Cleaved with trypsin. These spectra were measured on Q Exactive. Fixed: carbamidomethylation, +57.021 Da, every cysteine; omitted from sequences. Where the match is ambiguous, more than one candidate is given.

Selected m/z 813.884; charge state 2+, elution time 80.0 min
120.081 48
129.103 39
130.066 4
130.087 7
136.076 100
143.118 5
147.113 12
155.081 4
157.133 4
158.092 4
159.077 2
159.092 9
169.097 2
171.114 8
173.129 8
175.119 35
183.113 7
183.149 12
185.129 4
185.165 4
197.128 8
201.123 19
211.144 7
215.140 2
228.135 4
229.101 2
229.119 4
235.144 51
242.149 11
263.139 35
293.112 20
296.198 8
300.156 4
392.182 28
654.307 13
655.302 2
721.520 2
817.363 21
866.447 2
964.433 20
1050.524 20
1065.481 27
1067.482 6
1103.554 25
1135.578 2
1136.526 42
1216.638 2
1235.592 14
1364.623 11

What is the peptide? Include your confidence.
VYEVATFYSMFNR
ID confidence: very high

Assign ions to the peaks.
120.081 = immonium F; 136.076 = immonium Y; 143.118 = VA-CO internal; 158.092 = y1-NH3; 171.114 = VA internal; 175.119 = y1; 201.123 = EV-CO internal; 229.119 = EV internal; 235.144 = a2; 263.139 = b2; 293.112 = YE internal; 300.156 = EVA internal; 392.182 = b3; 654.307 = y5; 817.363 = y6; 964.433 = y7; 1065.481 = y8; 1136.526 = y9; 1235.592 = y10; 1364.623 = y11

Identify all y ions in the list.
y1, y5, y6, y7, y8, y9, y10 and y11.

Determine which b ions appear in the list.
b2 and b3.

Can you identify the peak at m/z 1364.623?
The ion y11 gives the peak at m/z 1364.623; it corresponds to the last 11 residues (EVATFYSMFNR), charge 1+.